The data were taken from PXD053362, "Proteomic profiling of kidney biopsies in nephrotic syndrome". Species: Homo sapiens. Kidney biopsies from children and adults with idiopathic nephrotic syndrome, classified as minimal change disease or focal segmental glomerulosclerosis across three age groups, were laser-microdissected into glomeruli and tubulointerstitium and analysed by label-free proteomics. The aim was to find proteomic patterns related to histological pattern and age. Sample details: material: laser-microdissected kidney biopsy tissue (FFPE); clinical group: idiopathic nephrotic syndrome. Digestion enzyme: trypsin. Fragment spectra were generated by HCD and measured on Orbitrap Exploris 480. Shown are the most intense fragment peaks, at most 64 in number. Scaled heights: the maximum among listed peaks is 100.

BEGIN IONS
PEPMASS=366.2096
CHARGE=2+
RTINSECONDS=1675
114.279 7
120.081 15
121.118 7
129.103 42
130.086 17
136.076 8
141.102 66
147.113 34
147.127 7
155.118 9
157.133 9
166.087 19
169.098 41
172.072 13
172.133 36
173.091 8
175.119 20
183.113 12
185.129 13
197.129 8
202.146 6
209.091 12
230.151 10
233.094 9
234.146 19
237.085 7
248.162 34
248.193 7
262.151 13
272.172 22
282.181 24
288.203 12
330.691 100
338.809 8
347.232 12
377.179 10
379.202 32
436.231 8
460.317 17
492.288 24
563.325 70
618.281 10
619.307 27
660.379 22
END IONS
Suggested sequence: APALMTK (high, 99%)
Molecular formula: C32H58N8O9S; Precursor error: -0.1 ppm; Bond coverage: 6 of 6; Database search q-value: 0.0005; Residues whose order the peaks leave open: none
Identified fragments: 129.10 is y1-H2O; 130.09 is y1-NH3; 141.10 is a2; 147.11 is y1; 157.13 is internal AL-CO; 169.10 is b2; 185.13 is internal AL; 230.15 is y2-H2O; 233.09 is internal MT; 248.16 is y2; 282.18 is internal PAL; 330.69 is y6 2+; 379.20 is y3; 492.29 is y4; 563.33 is y5; 660.38 is y6